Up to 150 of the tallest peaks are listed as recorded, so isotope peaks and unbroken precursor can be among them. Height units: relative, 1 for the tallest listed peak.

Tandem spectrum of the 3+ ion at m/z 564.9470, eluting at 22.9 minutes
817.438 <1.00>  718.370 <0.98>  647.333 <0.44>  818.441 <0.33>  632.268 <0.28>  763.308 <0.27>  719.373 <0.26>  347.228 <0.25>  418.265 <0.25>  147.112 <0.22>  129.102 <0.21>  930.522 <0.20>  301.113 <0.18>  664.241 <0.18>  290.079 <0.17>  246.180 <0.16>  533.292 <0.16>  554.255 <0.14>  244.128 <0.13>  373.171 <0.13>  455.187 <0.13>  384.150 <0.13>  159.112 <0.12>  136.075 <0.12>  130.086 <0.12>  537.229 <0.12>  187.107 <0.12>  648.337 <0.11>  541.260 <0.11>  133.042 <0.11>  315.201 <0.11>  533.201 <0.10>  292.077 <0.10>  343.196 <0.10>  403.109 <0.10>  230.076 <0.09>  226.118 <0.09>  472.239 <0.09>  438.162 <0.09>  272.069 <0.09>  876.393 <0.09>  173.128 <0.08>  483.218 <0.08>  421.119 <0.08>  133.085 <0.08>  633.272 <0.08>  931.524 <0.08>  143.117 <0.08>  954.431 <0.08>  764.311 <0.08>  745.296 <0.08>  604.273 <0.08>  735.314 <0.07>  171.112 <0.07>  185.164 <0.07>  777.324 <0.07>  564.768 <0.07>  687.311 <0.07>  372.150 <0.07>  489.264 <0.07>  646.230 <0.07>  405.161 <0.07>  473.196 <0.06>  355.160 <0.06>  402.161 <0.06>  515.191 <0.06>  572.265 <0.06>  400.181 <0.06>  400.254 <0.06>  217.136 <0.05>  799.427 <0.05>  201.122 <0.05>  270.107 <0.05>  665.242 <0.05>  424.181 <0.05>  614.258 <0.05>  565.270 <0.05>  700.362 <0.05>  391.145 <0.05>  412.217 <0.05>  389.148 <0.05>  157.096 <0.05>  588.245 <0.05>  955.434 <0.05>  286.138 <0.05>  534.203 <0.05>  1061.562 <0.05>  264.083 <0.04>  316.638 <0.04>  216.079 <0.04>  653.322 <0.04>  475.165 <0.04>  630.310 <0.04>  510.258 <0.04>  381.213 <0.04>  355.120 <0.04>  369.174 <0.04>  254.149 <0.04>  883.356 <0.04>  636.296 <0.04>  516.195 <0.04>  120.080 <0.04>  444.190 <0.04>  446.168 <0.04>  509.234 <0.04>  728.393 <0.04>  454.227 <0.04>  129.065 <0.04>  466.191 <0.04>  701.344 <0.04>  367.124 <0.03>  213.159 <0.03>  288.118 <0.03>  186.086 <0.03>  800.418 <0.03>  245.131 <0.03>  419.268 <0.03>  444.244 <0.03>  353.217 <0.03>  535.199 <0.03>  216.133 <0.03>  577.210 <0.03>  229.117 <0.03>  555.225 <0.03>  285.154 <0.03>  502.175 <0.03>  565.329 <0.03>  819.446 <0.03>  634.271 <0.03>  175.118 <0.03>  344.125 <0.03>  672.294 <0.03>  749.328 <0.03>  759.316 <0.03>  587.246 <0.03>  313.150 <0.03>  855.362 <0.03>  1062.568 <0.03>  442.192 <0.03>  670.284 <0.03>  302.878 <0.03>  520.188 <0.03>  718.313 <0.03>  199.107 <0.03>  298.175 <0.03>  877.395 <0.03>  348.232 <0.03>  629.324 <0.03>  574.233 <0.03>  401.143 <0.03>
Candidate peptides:
1. VSGVEC[+57.0215]MIVANDATVK 0.99
Mods: carbamidomethylation on C6; Monoisotopic mass: 1691.8222 Da; Intensity explained: 71%; Cleavages seen: 14 of 15; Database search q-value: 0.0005; From protein: Methylcrotonoyl-CoA carboxylase beta chain, mitochondrial (Mccc2, Q3ULD5); Species: Mus musculus; Measured neutral mass: 1691.819 Da
Marked peaks:
147.11 → y1 +K
246.18 → y2 +V
347.23 → y3 +T
418.27 → y4 +A
533.29 → y5 +D
647.33 → y6 +N
718.37 → y7 +A
817.44 → y8 +V
930.52 → y9 +I
1061.56 → y10 +M
187.11 → b2 +VS
244.13 → b3 +G
343.20 → b4 +V
472.24 → b5 +E
632.27 → b6 +C[+57.0215]
763.31 → b7 +M
876.39 → b8 +I
129.10 → y1-H2O
130.09 → y1-NH3
400.25 → y4-H2O
201.12 → y4-NH3^2+
629.32 → y6-H2O
630.31 → y6-NH3
700.36 → y7-H2O
701.34 → y7-NH3
799.43 → y8-H2O
800.42 → y8-NH3
226.12 → b3-H2O
454.23 → b5-H2O
614.26 → b6-H2O
745.30 → b7-H2O
159.11 → a2
216.13 → a3
315.20 → a4
444.24 → a5
604.27 → a6
735.31 → a7
143.12 → VA-CO internal
157.10 → GV internal
171.11 → VA internal
185.16 → IV-CO internal
186.09 → AN internal
213.16 → IV internal
217.14 → MI-CO internal
229.12 → VE internal
230.08 → ND internal
245.13 → MI internal
264.08 → C[+57.0215]M-CO internal
270.11 → DAT-H2O internal
272.07 → EC[+57.0215]-H2O internal
285.15 → VAN internal
286.14 → GVE internal
288.12 → DAT internal
290.08 → EC[+57.0215] internal
292.08 → C[+57.0215]M internal
301.11 → AND internal
372.15 → ANDA internal
373.17 → SGVE internal
389.15 → VEC[+57.0215] internal
400.18 → VAND internal
402.16 → NDAT internal
403.11 → EC[+57.0215]M-H2O internal
405.16 → C[+57.0215]MI internal
421.12 → EC[+57.0215]M internal
446.17 → GVEC[+57.0215] internal
520.19 → VEC[+57.0215]M internal
534.20 → EC[+57.0215]MI internal
133.04 → immonium C(cam)
348.23 → y3 isotope
419.27 → y4 isotope
633.27 → b6 isotope
634.27 → b6 2nd isotope
648.34 → y6 isotope
719.37 → y7 isotope
764.31 → b7 isotope
818.44 → y8 isotope
819.45 → y8 2nd isotope
877.40 → b8 isotope
931.52 → y9 isotope
1062.57 → y10 isotope

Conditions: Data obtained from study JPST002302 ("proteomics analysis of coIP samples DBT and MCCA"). This one is from Mus musculus. The digestion used trypsin. Spectra from Q Exactive, fragmentation method HCD.